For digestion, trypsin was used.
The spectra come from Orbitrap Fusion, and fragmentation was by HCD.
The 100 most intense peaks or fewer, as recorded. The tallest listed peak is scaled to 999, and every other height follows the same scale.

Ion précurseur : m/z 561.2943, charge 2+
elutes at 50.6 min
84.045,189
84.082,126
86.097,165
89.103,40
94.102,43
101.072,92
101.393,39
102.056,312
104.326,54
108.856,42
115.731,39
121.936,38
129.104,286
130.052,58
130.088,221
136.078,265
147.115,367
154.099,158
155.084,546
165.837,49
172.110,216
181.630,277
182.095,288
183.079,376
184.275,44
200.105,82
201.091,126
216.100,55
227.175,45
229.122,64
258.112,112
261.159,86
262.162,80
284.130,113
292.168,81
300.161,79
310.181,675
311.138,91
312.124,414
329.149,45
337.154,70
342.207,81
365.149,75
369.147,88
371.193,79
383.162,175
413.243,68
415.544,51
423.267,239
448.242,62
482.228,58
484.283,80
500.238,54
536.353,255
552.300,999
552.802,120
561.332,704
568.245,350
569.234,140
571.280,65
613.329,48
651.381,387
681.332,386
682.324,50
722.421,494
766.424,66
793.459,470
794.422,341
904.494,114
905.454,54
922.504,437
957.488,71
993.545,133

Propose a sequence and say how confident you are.
1) QAEAADLLYK - 99%

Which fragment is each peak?
84.045 is imm. E-H2O, 84.082 is imm. K-NH3, 86.097 is imm. L/I, 101.072 is a1, 102.056 is imm. E, 129.104 is y1-H2O, 130.088 is y1-NH3, 136.078 is imm. Y, 147.115 is y1, 172.110 is a2, 182.095 is b2-H2O, 183.079 is b2-NH3, 200.105 is b2, 201.091 is internal AE, 229.122 is internal DL, 258.112 is internal AAD, 292.168 is y2-H2O, 300.161 is internal ADL, 310.181 is y2, 311.138 is b3-H2O, 312.124 is b3-NH3, 329.149 is b3, 342.207 is internal DLL, 383.162 is b4-NH3, 413.243 is internal ADLL, 423.267 is y3, 536.353 is y4, 552.300 is precursor-H2O 2+, 552.802 is precursor-H2O 2+ iso1, 568.245 is b6-H2O, 569.234 is b6-NH3, 651.381 is y5, 681.332 is b7-H2O, 722.421 is y6, 793.459 is y7, 794.422 is b8-H2O, 904.494 is y8-H2O, 922.504 is y8, 957.488 is b9-H2O, 993.545 is y9

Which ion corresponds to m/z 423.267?
The signal at m/z 423.267 corresponds to y3, namely the last 3 residues (LYK), charge 1+.

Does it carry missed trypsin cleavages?
There are none.

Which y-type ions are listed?
y1, y2, y3, y4, y5, y6, y7, y8 and y9.

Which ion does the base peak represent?
That's precursor-H2O 2+ at m/z 552.300, in other words the whole peptide after loss of water.